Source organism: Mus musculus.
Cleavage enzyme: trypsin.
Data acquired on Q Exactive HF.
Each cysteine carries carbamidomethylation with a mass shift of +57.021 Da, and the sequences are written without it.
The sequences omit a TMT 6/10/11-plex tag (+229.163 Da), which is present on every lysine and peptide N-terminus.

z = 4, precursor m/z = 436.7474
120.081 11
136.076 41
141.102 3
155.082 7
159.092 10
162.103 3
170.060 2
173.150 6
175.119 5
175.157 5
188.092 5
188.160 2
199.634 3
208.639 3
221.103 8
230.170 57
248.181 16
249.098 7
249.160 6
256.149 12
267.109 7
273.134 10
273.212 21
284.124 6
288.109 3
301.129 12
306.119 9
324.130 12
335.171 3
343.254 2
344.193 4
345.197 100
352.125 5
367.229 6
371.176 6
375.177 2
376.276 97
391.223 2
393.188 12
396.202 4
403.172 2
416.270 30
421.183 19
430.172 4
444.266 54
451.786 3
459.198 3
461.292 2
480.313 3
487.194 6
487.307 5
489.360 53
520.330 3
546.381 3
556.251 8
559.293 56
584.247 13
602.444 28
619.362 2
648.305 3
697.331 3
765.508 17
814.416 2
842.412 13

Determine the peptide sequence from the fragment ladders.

With m/z 436.7474 and charge 4+, the precursor has a neutral mass of 1742.960 Da.

The y ladder begins at 19.018 (water plus a proton) and is read from the C-terminus:
y1 376.276: +357.258 = K(+229.16)
y2 489.360: +113.084 = L/I
y3 602.444: +113.084 = L/I
y4 765.508: +163.064 = Y
Last y ion to whole peptide (MH+): 978.46 = a stretch of undetermined residues

b fragments, read from the N-terminus, starting with one proton (1.007):
b1 345.197: +344.190 = D with the terminal +229.16
b2 444.266: +99.069 = V
b3 559.293: +115.027 = D
b(n) 842.412: +283.119 = a mass that would fit P + W

Given the precursor mass, the b ion at 842.412 and the y ion at 765.508 break bonds that are 137.06 apart: H

These steps get as far as DVD[283.119 Da]HYLLK, leaving the gaps open. Read L as L or I.

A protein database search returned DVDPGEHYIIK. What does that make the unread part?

PGE weighs 283.117, for the gap of 283.119.
Its calculated mass is 1742.961 Da, and the precursor gives 1742.960.

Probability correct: 99%
Ions assigned:
ion	m/z
immonium Y	136.076
PG internal	155.082
cleaved tag	230.170
EH-H2O internal	249.098
EH internal	267.109
HY-CO internal	273.134
PGE internal	284.124
HY internal	301.129
GEH-H2O internal	306.119
GEH internal	324.130
b1	345.197
y1	376.276
a2	416.270
PGEH internal	421.183
EHY internal	430.172
b2	444.266
y5(2+)	451.786
GEHY internal	487.194
y2	489.360
b3	559.293
PGEHY internal	584.247
y3	602.444
PGEHYI internal	697.331
y4	765.508
a6	814.416
b6	842.412